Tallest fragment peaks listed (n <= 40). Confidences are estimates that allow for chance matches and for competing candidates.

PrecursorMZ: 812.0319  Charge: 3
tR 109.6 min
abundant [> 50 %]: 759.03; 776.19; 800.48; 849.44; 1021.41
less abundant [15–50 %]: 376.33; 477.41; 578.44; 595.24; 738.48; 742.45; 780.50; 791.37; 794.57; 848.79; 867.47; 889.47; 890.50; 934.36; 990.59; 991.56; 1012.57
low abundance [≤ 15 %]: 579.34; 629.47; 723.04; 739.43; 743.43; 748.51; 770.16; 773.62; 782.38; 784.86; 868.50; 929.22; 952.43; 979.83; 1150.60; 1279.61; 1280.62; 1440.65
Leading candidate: [TMT6plex]-DSYFFTC[Carbamidomethyl]EC[Carbamidomethyl]QEC[Carbamidomethyl]TTK[TMT6plex]
Estimated confidence: near certain
Molecular formula: C98[13C]8H158N22[15N]2O35S3
Error: +1.9 ppm
Explained intensity: 42%
Bond coverage: 11 of 14
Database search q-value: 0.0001
Species: Homo sapiens
Neutral mass: 2433.074 Da
Stretches of unproven order: D1-Y3, C9-Q10
Marked peaks: 578.44 [y3] | 477.41 [y2] | 376.33 [y1] | 738.48 [y4] | 889.47 [b5] | 990.59 [b6] | 848.79 [b11++] | 742.45 [b4] | 867.47 [y5] | 595.24 [b3] | 991.56 [b6 13C] | 773.62 [y10++] | 739.43 [y4 13C] | 1279.61 [b8] | 723.04 [y9++] | 979.83 [b13++] | 929.22 [b12++] | 743.43 [b4 13C] | 868.50 [y5 13C] | 579.34 [y3 13C] | 1150.60 [b7]

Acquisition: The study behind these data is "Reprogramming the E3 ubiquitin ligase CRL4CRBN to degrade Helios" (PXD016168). Organism(s): Homo sapiens. Experimental condition: run type: fraction series; strain: Jurkat; material: cells; health: T-cell acute lymphoblastic leukemia cell line; time: 4 hours; tmt channels: vehicle (DMSO) x3, ALV1 1 µM, ALV2 1 µM; fraction: 19. The digestion used trypsin. Which instrument and fragmentation? Orbitrap Fusion Lumos and CID. Expect fragment mass errors of up to 0.5 m/z.